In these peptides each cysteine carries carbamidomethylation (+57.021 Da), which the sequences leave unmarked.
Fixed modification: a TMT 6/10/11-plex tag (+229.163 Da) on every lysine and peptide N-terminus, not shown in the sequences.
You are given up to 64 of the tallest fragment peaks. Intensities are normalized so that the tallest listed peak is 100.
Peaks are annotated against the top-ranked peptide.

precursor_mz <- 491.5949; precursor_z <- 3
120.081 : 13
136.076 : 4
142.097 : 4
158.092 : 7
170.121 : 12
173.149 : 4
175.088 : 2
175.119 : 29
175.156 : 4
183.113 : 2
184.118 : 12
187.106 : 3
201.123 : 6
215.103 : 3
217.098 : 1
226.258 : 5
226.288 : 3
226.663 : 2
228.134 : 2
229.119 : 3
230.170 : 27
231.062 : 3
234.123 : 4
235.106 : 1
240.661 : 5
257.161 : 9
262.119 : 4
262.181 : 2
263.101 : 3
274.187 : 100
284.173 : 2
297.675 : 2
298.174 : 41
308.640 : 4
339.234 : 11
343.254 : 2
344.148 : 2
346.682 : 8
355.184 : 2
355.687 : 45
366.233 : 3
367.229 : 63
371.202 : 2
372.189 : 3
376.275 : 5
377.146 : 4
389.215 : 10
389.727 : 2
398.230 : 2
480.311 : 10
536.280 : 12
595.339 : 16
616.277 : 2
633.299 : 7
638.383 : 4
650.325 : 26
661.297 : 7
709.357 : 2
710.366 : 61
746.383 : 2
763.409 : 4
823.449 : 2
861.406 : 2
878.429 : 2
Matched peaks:
274.187  y2
367.229  b1
710.366  b4
355.687  b4++
298.174  b3++
175.119  y1
230.170  tag ion
650.325  y5
595.339  b3
120.081  imm F
536.280  y4
184.118  b1++
339.234  a1
389.215  y3
480.311  b2
257.161  y2-NH3
346.682  b4-H2O++
633.299  y5-NH3
158.092  y1-NH3
201.123  int(LD-CO)
240.661  b2++
763.409  y6
234.123  int(NF-CO)
377.146  int(NFD)
262.119  int(NF)
187.106  int(DV-CO)
229.119  int(LD)
263.101  int(FD)
215.103  int(DV)
372.189  y3-NH3
231.062  int(DD)
878.429  y7
228.134  int(IN)
823.449  b5
371.202  y3-H2O
861.406  y7-NH3
746.383  y6-NH3
235.106  int(FD-CO)
Peptide matches:
#1 HLDDINFDVR (near certain, 99%)
Modifications: only the fixed ones | Molecular formula: C62[13C]4H102N17[15N]O20 | Precursor mass error: +0.4 ppm | Backbone bonds with an ion: 9 of 9 | Organism: Homo sapiens | Order not fixed by the main ion series: none

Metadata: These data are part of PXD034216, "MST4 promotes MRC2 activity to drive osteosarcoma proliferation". The sample was prepared from Homo sapiens. The sample: strain: SaOS-2; material: osteosarcoma cells; tmt mix: MST4 overexpression and empty vector control, three replicates each. Proteins were cut into peptides with trypsin. Measured on Orbitrap Fusion (HCD).